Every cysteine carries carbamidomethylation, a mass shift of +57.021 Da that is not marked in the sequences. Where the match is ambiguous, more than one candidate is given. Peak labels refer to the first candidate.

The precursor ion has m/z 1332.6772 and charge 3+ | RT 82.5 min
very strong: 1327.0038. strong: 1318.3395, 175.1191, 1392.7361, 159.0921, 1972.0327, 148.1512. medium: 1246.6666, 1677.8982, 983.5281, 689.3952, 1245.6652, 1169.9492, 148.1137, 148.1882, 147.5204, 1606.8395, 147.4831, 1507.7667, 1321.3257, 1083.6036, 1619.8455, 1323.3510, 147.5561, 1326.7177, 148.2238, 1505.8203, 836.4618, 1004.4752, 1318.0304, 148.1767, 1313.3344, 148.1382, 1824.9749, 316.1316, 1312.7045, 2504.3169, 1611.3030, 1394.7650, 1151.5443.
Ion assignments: nothing assigned
Peptide: unidentified
Neutral mass: 3995.010 Da

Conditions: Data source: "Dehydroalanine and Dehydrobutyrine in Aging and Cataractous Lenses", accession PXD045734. Organism: Homo sapiens. Experimental condition: material: lens fiber cells; extract: urea-insoluble fraction; lens region: outer nucleus. Protein digestion was performed with trypsin. How were the spectra acquired? On Q Exactive, using HCD.